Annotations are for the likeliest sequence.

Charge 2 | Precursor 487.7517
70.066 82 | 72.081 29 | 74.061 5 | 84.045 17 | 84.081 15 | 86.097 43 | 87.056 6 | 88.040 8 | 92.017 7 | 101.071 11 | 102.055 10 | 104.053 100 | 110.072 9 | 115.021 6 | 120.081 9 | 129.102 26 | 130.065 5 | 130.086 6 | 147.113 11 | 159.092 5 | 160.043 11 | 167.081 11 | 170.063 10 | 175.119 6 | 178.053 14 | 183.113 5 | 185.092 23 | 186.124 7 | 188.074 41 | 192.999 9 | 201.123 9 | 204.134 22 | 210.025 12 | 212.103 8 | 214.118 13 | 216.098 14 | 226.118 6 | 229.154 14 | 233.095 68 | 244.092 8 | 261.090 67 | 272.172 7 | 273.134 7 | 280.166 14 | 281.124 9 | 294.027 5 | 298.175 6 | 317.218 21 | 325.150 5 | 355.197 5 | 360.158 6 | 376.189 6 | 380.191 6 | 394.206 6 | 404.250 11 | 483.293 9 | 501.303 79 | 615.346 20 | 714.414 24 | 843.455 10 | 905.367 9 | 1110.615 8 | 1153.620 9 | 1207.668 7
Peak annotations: [(147.113, "y1"), (204.134, "y2"), (317.218, "y3"), (404.250, "y4"), (501.303, "y5"), (615.346, "y6"), (714.414, "y7"), (843.455, "y8"), (261.090, "b2"), (360.158, "b3"), (129.102, "y1-H2O"), (130.086, "y1-NH3"), (186.124, "y2-H2O"), (483.293, "y5-H2O"), (233.095, "a2"), (167.081, "internal-PS-H2O"), (183.113, "internal-SL-H2O"), (185.092, "internal-PS"), (201.123, "internal-SL"), (212.103, "internal-NP"), (214.118, "internal-VN"), (280.166, "internal-PSL-H2O"), (298.175, "internal-PSL"), (355.197, "internal-PSLG"), (70.066, "imm. P"), (72.081, "imm. V"), (84.045, "imm. E-H2O"), (84.081, "imm. K-NH3"), (86.097, "imm. L/I"), (87.056, "imm. N"), (102.055, "imm. E"), (104.053, "imm. M")]
Putative peptide: MEVNPSLGK - very strong
Modified residues: none; Elemental formula: C41H71N11O14S; Monoisotopic mass: 973.4903 Da; Mass error: -1.5 ppm; Intensity explained: 73%; Backbone bonds with an ion: 8 of 8; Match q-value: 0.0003; From protein: Arginase-1 (ARG1, P05089); Residues: 276-284; Termini: one end was not made by the enzyme; Order taken from the database: none

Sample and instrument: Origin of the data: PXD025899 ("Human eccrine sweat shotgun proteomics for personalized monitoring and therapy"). Sample source (organism): Homo sapiens. Conditions of this sample: material: eccrine sweat; clinical group: healthy. The digesting enzyme was trypsin. Acquisition was done on Q Exactive Plus. Fragment m/z values are singly charged equivalents where a charge could be assigned, and as recorded otherwise.